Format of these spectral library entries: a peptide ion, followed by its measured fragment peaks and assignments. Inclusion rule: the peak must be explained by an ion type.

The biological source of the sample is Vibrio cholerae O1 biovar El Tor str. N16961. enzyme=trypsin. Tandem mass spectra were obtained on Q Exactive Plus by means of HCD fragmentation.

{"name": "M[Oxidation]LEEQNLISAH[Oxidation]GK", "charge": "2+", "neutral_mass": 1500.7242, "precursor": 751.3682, "peaks": [[130.0837,4,"y1-NH3"],[186.1228,5,"y2-H2O"],[197.1278,11,"b2-CH4SO"],[201.1228,7,"int IS"],[204.1336,11,"y2"],[233.1311,57,"a2"],[258.1081,3,"int EQ"],[261.1231,35,"b2"],[326.1706,7,"b3-CH4SO"],[340.1588,6,"y3-NH3"],[357.1865,14,"y3"],[372.1521,4,"int EQN"],[390.1675,30,"b3"],[428.2239,15,"y4"],[497.2440,13,"y5-H2O"],[515.2554,100,"y5"],[519.2139,8,"b4"],[548.2705,3,"y10-NH3++"],[610.3329,5,"y6-H2O"],[628.3395,41,"y6"],[741.4233,17,"y7"],[761.3102,4,"b6"],[810.4012,4,"b7-CH4SO"],[838.4445,3,"y8-NH3"],[855.4656,21,"y8"],[857.3707,4,"b7-NH3"],[874.3960,9,"b7"],[966.5018,9,"y9-NH3"],[983.5259,12,"y9"],[1094.5569,7,"y10-H2O"],[1112.5665,22,"y10"],[1223.5909,8,"y11-H2O"],[1241.6106,21,"y11"]]}
Probability: 90%

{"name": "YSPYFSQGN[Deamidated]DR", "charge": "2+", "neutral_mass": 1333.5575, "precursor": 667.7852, "peaks": [[101.0709,17,"immonium Q"],[120.0806,38,"immonium F"],[136.0751,80,"immonium Y"],[175.1182,50,"y1"],[223.1066,33,"a2"],[251.1014,13,"b2"],[290.1442,90,"y2"],[462.1917,15,"y4"],[542.7354,32,"y9++"],[590.2532,13,"y5"],[677.2808,66,"y6"],[824.3497,100,"y7"],[987.4131,48,"y8"],[1084.4667,47,"y9"]]}
Probability: 99%